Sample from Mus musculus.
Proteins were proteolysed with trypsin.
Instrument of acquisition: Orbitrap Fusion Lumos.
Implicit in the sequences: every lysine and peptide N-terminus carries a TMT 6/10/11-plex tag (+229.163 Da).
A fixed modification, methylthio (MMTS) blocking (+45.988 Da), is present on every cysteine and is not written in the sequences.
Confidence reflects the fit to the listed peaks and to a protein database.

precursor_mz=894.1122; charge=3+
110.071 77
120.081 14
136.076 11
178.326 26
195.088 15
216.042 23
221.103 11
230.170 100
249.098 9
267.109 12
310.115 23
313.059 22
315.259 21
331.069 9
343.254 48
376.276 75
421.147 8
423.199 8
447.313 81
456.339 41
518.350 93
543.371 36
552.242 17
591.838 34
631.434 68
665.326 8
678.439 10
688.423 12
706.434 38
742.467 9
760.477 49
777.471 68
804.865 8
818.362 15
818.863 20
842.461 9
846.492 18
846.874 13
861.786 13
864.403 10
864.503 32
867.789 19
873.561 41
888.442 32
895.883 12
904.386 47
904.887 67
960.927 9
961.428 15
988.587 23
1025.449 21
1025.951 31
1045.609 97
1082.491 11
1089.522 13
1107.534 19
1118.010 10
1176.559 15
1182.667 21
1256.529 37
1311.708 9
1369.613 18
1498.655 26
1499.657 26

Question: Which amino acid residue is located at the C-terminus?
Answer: That is lysine (K).

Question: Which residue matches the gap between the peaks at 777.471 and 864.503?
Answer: A difference of 87.032 is observed; it matches serine (S), residue mass 87.032.

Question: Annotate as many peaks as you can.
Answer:
110.071 → Imm-H
136.076 → Imm-Y
195.088 → internal HG
216.042 → Imm-Y(ph)
230.170 → cleaved tag
249.098 → internal EH-H2O
267.109 → internal EH
310.115 → internal HGD
313.059 → internal SY[+79.9663]-H2O
315.259 → a_1
331.069 → internal SY[+79.9663]
343.254 → b_1
376.276 → y_1
423.199 → internal HGDL
447.313 → y_2
456.339 → b_2
518.350 → y_3
543.371 → b_3
591.838 → y_9 2+
631.434 → y_4
678.439 → a_4
688.423 → b_4-H2O
706.434 → b_4
742.467 → y_5-H2O
760.477 → y_5
777.471 → b_5
818.362 → b_11 2+
818.863 → b_11 2+ M+1
846.492 → b_6-H2O
846.874 → b_12 2+
864.503 → b_6
873.561 → y_6
888.442 → p-NH3 3+
904.386 → b_13 2+
904.887 → b_13 2+ M+1
960.927 → b_14 2+
961.428 → b_14 2+ M+1
988.587 → y_7
1025.449 → b_15 2+
1025.951 → b_15 2+ M+1
1045.609 → y_8
1089.522 → b_7-H2O
1107.534 → b_7
1182.667 → y_9
1256.529 → b_8
1311.708 → y_10
1369.613 → b_9
1498.655 → b_10
1499.657 → b_10 M+1

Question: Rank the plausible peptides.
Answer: LLSYASY[+79.9663]CIEHGDLELAAK
Est. probability: 99%
Alternatives: none close